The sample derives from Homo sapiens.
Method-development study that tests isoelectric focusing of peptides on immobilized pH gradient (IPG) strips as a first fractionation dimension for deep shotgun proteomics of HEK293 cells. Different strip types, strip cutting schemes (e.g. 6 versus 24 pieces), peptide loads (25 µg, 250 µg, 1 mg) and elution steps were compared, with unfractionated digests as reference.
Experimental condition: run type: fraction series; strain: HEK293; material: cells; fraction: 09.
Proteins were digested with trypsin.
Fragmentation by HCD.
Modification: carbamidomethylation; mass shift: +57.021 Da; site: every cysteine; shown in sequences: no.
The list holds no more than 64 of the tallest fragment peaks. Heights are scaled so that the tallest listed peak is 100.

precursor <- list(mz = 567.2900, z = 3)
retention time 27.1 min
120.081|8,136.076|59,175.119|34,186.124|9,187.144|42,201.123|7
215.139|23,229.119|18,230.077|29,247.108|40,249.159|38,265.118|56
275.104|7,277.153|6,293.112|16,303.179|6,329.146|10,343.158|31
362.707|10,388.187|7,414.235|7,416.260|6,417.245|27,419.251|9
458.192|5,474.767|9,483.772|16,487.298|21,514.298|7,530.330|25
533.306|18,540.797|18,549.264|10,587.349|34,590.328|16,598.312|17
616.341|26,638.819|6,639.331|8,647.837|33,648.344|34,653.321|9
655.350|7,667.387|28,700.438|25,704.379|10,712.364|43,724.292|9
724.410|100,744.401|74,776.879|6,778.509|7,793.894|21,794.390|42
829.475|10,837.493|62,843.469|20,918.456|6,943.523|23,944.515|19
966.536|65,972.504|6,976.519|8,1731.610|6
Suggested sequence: EYLDNVQ(+0.98)LGHILER
Confidence: 0.90
Lower-ranked matches: nothing close
Modifications: deamidation on Q7; Calculated monoisotopic mass: 1698.8577 Da; Precursor error: -5.6 ppm; Explained intensity: 54%; Backbone bonds with an ion: 11 of 13; From protein: ATP-binding cassette sub-family D member 3 (ABCD3, P28288); Protein's organism: Homo sapiens
Annotated peaks: 136.076 imm. Y; 175.119 y1+; 201.123 internal-LD-CO; 229.119 internal-LD; 230.077 internal-DN; 249.159 internal-YL-CO; 265.118 a2+; 275.104 b2-H2O+; 277.153 internal-YL; 293.112 b2+; 329.146 internal-DNV; 362.707 y6++; 388.187 b3-H2O+; 417.245 y3+; 419.251 y7++; 474.767 y8-H2O++; 483.772 y8++; 530.330 y4+; 533.306 y9++; 590.328 y10++; 639.331 y11-NH3++; 647.837 y11++; 648.344 y11++ iso1; 667.387 y5+; 704.379 y12++; 724.410 y6+; 837.493 y7+; 966.536 y8+